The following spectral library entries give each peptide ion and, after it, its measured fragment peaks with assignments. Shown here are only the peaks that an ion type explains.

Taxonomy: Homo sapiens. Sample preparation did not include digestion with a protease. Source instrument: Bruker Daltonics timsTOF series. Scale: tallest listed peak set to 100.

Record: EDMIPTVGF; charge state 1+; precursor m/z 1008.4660
245.07 <6> [b2];
322.17 <2> [y3];
355.19 <4> [internal PTVG];
360.15 <2> [internal DMI];
376.11 <18> [b3];
423.22 <5> [y4];
461.20 <7> [a4];
489.19 <11> [b4];
520.27 <100> [y5];
633.35 <4> [y6];
669.29 <5> [b6-H2O];
758.38 <3> [a7];
768.35 <8> [b7-H2O];
786.36 <3> [b7];
843.38 <2> [b8]
Estimated probability: 0.99

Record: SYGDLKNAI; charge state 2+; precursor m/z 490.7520
223.10 <17> [a2];
242.19 <2> [internal LK];
251.10 <2> [b2];
317.19 <2> [y3];
336.11 <5> [internal YGD];
414.23 <5> [internal GDLK];
423.14 <6> [b4];
438.23 <2> [y8-H2O(2+)];
445.27 <16> [y4];
471.25 <5> [internal DLKN];
508.23 <2> [a5];
536.24 <7> [b5];
541.33 <8> [y5-NH3];
558.35 <28> [y5];
646.31 <3> [b6-H2O];
655.38 <3> [y6-H2O];
664.35 <4> [b6];
673.38 <13> [y6];
712.40 <5> [y7-H2O];
713.38 <36> [y7-NH3];
730.41 <100> [y7];
760.35 <3> [b7-H2O];
761.36 <11> [b7-NH3];
778.37 <24> [b7];
832.39 <3> [b8-NH3];
849.40 <28> [b8];
876.45 <3> [y8-NH3];
893.47 <2> [y8]
Estimated probability: 0.99

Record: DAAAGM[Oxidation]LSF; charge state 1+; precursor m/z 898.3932
258.10 <11> [b3];
276.10 <13> [internal AGM[Oxidation]];
329.14 <9> [b4];
358.16 <4> [a5];
366.20 <8> [y3];
386.16 <22> [b5];
389.18 <10> [internal AGM[Oxidation]L];
469.20 <32> [b6-CH4SO];
495.23 <6> [y4-H2O];
505.21 <13> [a6];
506.26 <8> [y5-CH4SO];
513.23 <15> [y4];
515.19 <25> [b6-H2O];
516.18 <6> [b6-H2O isotope];
533.20 <100> [b6];
552.24 <11> [y5-H2O];
582.28 <33> [b7-CH4SO];
618.29 <28> [a7];
623.28 <7> [y6-H2O];
628.27 <6> [b7-H2O];
641.29 <13> [y6];
646.28 <50> [b7];
669.32 <18> [b8-CH4SO];
705.31 <8> [a8];
712.32 <16> [y7];
715.30 <11> [b8-H2O];
733.31 <28> [b8];
834.39 <33> [precursor-CH4SO];
880.39 <7> [precursor-H2O]
Estimated probability: 0.99

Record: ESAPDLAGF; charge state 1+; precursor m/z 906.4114
326.17 <25> [internal PDL];
397.20 <21> [internal APDL];
407.22 <4> [y4];
454.22 <12> [internal PDLAG];
482.18 <26> [b5-H2O];
500.19 <11> [b5];
585.28 <17> [a6];
595.27 <42> [b6-H2O];
601.29 <6> [y6-H2O];
613.28 <23> [b6];
619.30 <100> [y6];
656.32 <11> [a7];
666.30 <33> [b7-H2O];
684.32 <19> [b7];
690.34 <18> [y7];
723.33 <8> [b8-H2O];
741.34 <7> [b8];
759.35 <2> [y8-H2O];
888.42 <13> [precursor-H2O]
Estimated probability: 0.99

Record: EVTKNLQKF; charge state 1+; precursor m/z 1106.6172
422.23 <4> [y3];
440.24 <18> [b4-H2O];
457.27 <9> [internal TKNL];
484.28 <4> [internal KNLQ];
554.29 <14> [b5-H2O];
649.36 <38> [y5];
667.38 <6> [b6-H2O];
668.36 <12> [b6-NH3];
685.38 <74> [b6];
777.45 <30> [y6];
785.44 <10> [a7];
795.42 <16> [b7-H2O];
813.44 <62> [b7];
878.50 <8> [y7];
923.52 <7> [b8-H2O];
941.53 <100> [b8];
1088.60 <65> [precursor-H2O]
Estimated probability: 0.99